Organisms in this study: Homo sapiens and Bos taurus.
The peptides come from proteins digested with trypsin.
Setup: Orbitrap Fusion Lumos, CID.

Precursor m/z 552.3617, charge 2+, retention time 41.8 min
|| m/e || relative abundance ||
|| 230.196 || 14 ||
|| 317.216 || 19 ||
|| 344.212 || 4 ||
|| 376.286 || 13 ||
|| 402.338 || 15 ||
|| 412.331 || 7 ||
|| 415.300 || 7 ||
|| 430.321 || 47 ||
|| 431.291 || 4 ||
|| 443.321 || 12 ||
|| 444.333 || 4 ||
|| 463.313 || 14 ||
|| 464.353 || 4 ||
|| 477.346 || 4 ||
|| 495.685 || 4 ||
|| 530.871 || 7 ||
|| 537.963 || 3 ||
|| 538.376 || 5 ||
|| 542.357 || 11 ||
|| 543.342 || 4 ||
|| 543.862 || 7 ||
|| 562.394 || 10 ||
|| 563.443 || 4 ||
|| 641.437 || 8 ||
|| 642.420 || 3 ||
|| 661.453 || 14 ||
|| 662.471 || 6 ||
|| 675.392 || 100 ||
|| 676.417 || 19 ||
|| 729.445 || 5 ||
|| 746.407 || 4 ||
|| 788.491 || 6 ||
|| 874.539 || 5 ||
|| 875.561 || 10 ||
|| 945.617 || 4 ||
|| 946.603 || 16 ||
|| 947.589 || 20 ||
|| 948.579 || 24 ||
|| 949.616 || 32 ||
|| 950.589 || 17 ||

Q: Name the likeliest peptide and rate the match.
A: [TMT6plex]-GGVVVSK[TMT6plex]
ID confidence: 0.99

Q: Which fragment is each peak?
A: y1 (376.286) | y2 (463.313) | y3 (562.394) | y4 (661.453) | b2 (344.212) | b4 (542.357) | b5 (641.437) | a3 (415.300) | prec-H2O^2+ (543.342) | prec-NH3^2+ (543.862)

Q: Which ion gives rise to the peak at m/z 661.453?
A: At m/z 661.453: y4, corresponding to the last 4 residues (VVSK), charge 1+.